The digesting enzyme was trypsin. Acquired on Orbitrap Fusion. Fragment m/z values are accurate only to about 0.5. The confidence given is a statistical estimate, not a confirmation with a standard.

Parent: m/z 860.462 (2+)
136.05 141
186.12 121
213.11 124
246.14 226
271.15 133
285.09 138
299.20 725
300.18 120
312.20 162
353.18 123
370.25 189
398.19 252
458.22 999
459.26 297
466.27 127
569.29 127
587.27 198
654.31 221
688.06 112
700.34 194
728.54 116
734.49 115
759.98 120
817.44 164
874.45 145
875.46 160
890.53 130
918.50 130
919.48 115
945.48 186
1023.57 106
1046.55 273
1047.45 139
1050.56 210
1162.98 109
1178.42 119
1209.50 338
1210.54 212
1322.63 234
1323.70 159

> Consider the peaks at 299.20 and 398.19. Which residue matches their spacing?
The peaks are 98.99 apart, matching valine (V) with residue mass 99.07.

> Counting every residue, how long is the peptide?
Number of residues: 16.

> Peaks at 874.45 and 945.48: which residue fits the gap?
Subtraction gives 71.03, which matches the residue mass of alanine (A) (71.04).

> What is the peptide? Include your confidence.
LGQVIYTASSLEPDVK
ID confidence: very strong, 99%

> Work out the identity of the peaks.
458.22 y4, 299.20 b3, 1209.50 y11, 459.26 y4 13C, 1046.55 y10, 398.19 b4, 1322.63 y12, 246.14 y2, 1210.54 y11 13C, 587.27 y5, 700.34 y6, 370.25 a4, 945.48 y9, 1323.70 y12 13C, 874.45 y8, 136.05 imm(Y), 1047.45 y10 13C, 271.15 a3, 569.29 y5-18

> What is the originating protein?
GerMN domain-containing protein (Tery_1316, Q116D4), residues 182 to 197.